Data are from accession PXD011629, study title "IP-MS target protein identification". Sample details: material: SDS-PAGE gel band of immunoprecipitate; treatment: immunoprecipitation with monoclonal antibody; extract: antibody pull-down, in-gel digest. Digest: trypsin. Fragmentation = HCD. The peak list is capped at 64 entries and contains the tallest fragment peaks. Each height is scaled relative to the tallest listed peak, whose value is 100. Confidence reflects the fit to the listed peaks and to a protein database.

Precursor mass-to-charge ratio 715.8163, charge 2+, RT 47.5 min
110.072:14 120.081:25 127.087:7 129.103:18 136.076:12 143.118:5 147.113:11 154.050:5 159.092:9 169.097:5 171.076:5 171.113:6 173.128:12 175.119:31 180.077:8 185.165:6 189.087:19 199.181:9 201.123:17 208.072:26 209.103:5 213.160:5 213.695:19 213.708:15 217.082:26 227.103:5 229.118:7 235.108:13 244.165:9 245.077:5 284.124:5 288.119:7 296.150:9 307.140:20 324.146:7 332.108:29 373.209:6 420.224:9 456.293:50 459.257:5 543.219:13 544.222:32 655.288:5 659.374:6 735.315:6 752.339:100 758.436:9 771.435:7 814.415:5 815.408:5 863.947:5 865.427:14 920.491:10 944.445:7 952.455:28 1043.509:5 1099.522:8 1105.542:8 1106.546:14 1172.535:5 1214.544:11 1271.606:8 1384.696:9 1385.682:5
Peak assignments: 175.119: y(1) +R; 655.288: y(5); 752.339: y(6) +P; 865.427: y(7) +L; 952.455: y(8) +S; 1099.522: y(9) +F; 1214.544: y(10) +D; 217.082: b(2) +SE; 332.108: b(3) +D; 735.315: y(6)-NH3; 189.087: a(2); 120.081: imm. F; 136.076: imm. Y
Peptide: SEDFSLPAYMDR (0.99)
Modified residues: none; Chemical formula: C62H91N15O22S; Precursor mass error: -0.2 ppm; Matched intensity: 38%; From protein: Cytochrome c oxidase subunit 4 isoform 1, mitochondrial (COX4I1, P13073); Precursor neutral mass: 1429.618 Da